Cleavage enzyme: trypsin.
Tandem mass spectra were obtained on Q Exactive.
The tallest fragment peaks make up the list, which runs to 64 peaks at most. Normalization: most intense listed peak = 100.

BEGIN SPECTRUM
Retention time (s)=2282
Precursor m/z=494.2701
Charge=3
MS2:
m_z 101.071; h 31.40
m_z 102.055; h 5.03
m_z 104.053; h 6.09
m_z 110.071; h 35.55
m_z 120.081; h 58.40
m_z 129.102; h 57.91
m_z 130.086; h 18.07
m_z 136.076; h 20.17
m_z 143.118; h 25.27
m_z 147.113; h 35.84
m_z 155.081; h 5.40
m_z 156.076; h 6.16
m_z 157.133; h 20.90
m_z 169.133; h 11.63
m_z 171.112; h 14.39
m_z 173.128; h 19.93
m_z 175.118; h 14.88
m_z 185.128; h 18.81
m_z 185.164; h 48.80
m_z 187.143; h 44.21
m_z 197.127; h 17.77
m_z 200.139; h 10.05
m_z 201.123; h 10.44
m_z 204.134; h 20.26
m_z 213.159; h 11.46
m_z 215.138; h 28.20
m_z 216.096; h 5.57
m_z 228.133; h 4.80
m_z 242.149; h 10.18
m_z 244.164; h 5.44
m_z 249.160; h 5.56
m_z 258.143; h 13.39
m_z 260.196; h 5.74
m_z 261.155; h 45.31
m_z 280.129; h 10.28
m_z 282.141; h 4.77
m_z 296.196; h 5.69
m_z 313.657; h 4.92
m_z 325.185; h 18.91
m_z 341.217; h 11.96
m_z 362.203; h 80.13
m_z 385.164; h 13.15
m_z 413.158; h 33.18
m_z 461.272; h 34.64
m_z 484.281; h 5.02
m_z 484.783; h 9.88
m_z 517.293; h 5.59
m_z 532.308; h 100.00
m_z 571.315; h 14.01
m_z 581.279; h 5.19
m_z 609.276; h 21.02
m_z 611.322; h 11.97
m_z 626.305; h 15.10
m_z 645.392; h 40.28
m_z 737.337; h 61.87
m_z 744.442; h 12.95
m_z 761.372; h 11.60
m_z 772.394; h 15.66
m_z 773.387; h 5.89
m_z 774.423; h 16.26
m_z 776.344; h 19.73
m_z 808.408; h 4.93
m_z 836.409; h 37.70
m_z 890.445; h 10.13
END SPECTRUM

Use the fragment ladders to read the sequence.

From precursor m/z 494.2701 and charge 3+, the neutral mass comes to 1479.788 Da.

Series: y; read from: C-terminus; start: water plus a proton (19.018):
y1 147.113: +128.095 = K
y2 204.134: +57.021 = G
y3 261.155: +57.021 = G
y4 362.203: +101.048 = T
y5 461.272: +99.069 = V
y6 532.308: +71.036 = A
y7 645.392: +113.084 = L/I
Difference between MH+ and the last y ion: 835.40 = residues left unassigned

The b-ion series, read from the N-terminus, with a start of 1.007 (one proton):
b 413.158: +412.151 = residues left unassigned
b 609.276: +196.118 = a mass that would fit P + V
b 737.337: +128.061 = Q
b 836.409: +99.072 = V

Result: <gap 412.151><gap 196.118>QVLAVTGGK, incomplete where a mass is shown. L = Leu or Ile.

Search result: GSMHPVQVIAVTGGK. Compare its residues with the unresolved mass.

Gap 412.151 -> GSMH (412.153)
Gap 196.118 -> PV (196.121)
Calculated mass 1479.787 Da; observed 1479.788 Da.

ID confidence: confident, 99%
Fragment matches: imm Q 101.071, imm M 104.053, imm H 110.071, y(1)-H2O 129.102, y(1)-NH3 130.086, internal-AV-CO 143.118, y(1) 147.113, internal-IA-CO 157.133, internal-PV-CO 169.133, internal-AV 171.112, internal-VT-CO 173.128, internal-IA 185.128, internal-VI-CO 185.164, internal-PV 197.127, internal-VQ-CO 200.139, internal-VT 201.123, y(2) 204.134, internal-VI 213.159, internal-TGG 216.096, internal-VQ 228.133, y(6)-NH3++ 258.143, y(3) 261.155, internal-PVQ 325.185, internal-QVI 341.217, y(4) 362.203, a(4) 385.164, b(4) 413.158, y(5) 461.272, y(6) 532.308, b(6) 609.276, y(7) 645.392, b(7) 737.337, a(8) 808.408, b(8) 836.409